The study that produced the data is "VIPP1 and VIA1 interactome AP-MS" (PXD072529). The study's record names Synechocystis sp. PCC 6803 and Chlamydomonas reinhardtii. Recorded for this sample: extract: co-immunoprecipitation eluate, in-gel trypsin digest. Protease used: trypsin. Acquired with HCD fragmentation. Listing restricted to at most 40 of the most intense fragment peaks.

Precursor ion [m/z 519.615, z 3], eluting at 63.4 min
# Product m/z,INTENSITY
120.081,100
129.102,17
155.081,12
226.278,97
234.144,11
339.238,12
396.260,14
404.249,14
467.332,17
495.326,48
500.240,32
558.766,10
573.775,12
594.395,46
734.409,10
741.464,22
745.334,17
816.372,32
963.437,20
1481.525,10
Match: KGPLVVFAN(-nh3)DEGISK (confidence 70%); other (confidence 30%)
Observed mass: 1555.823 Da
Ion assignments: y(2) = 234.144, y(4) = 404.249, y(7) = 745.334, y(8) = 816.372, y(9) = 963.437, b(4) = 396.260, b(5) = 495.326, b(6) = 594.395, b(7) = 741.464, y(1)-H2O = 129.102, a(5) = 467.332, internal GP = 155.081, immonium F = 120.081